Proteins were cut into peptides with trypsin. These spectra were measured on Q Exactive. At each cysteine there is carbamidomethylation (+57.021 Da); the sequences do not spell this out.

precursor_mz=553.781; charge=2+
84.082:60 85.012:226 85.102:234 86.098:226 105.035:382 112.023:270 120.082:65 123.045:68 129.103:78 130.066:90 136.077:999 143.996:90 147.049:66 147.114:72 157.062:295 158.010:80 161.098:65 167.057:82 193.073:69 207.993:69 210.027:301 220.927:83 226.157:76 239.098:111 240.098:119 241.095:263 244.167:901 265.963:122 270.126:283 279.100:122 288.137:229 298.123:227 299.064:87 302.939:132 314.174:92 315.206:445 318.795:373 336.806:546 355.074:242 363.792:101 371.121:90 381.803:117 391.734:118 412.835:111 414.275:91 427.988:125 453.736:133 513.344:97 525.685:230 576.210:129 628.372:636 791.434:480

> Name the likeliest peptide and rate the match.
EWYDVVAPK (0.99)

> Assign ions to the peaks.
136.077 imm Y; 244.167 y2+; 628.372 y6+; 791.434 y7+; 315.206 y3+; 288.137 a2+; 298.123 b2-H2O+; 576.210 b4-H2O+; 513.344 y5+; 314.174 int DVV; 414.275 y4+; 129.103 y1-H2O+; 226.157 y2-H2O+; 147.114 y1+; 84.082 imm K-NH3

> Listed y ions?
y1, y2, y3, y4, y5, y6 and y7.

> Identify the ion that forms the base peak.
m/z 136.077 is identified as imm Y, representing the immonium ion of tyrosine.